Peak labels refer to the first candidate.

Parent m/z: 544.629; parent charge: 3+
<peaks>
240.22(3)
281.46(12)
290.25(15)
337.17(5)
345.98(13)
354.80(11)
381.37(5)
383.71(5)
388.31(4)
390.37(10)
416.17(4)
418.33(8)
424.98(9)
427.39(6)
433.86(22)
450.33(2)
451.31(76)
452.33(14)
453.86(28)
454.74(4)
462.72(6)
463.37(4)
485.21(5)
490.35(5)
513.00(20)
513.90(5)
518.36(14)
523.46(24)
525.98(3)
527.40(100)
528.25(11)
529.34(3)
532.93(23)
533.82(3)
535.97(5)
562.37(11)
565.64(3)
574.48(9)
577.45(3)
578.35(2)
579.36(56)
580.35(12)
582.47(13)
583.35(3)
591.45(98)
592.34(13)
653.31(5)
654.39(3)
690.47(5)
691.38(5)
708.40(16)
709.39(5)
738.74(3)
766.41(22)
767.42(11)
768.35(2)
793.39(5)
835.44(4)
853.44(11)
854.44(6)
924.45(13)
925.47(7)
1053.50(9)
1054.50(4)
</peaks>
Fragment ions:
451.31: y1
580.35: y2
591.45: b8^2
562.37: y2-H2O
582.47: b8-H2O^2
579.36: a3
354.80: b4^2 or y3^2
453.86: b6-H2O^2 or y5-H2O^2
708.40: y3 or b4
924.45: y5 or b6
452.33: y1+i
Interpretation: [TMTpro]-SQSTSEQEK[TMTpro] (high, 95%)
Formula: C55[13C]14H116N14[15N]4O26; Calculated monoisotopic mass: 1630.8659 Da; Matched intensity: 41%; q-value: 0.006; Protein's organism: Homo sapiens; Stretches of unproven order: S1-Q7

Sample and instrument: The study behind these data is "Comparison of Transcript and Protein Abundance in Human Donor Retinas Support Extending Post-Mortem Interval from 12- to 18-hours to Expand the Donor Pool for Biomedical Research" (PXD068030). The specimen is from Homo sapiens. Conditions of this sample: material: retina (macular punch inferior to fovea); mixed in multiplex: post-mortem interval 12 h and 18 h, 7 donors; fraction: high pH fraction 22% acetonitrile. Digestion of the proteins employed trypsin. Measured on Orbitrap Eclipse (CID). Fragment tolerance: 0.5 m/z.